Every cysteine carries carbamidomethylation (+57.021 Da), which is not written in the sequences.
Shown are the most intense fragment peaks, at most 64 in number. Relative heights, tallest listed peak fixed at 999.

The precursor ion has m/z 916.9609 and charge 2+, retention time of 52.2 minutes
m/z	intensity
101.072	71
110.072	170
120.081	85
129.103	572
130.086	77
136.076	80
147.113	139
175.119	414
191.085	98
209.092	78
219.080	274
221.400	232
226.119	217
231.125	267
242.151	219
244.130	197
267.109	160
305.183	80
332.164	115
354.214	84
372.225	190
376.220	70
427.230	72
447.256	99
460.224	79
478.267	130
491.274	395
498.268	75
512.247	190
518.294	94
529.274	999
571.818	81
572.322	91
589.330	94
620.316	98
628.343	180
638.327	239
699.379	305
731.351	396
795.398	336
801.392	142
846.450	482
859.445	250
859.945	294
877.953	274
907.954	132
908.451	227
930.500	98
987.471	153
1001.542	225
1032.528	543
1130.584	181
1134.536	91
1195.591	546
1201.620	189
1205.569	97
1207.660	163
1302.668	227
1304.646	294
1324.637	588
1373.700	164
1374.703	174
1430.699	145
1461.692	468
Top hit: DKKHEYWFAVPQER
ID confidence: 0.99
Modified residues: none
Molecular formula: C85H121N23O23
Bonds covered: 11 of 13
Source protein: Oxidation resistance protein 1 (OXR1, Q8N573)
Location: 586-599
Species: Homo sapiens
Order not fixed by the main ion series: P11-E13
Peaks accounted for: 101.072 Imm-Q | 110.072 Imm-H | 120.081 Imm-F | 136.076 Imm-Y | 175.119 y1 | 226.119 b2-H2O | 244.130 b2 | 267.109 int. HE | 354.214 b3-H2O | 372.225 b3 | 491.274 b4-H2O | 512.247 y4-NH3 | 529.274 y4 | 620.316 b5-H2O | 628.343 y5 | 638.327 b5 | 699.379 y6 | 731.351 y11++ | 795.398 y12++ | 801.392 b6 | 846.450 y7 | 859.445 y13++ | 859.945 y13++ 13C | 907.954 prec-H2O++ | 908.451 prec-NH3++ | 987.471 b7 | 1032.528 y8 | 1134.536 b8 | 1195.591 y9 | 1205.569 b9 | 1304.646 b10 | 1324.637 y10 | 1461.692 y11

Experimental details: In terms of species, the sample is from Homo sapiens. Conditions of this sample: material: bladder tissue; method: LC-MS/MS, Q Exactive HF. The sample was digested using trypsin. Ions fragmented via HCD.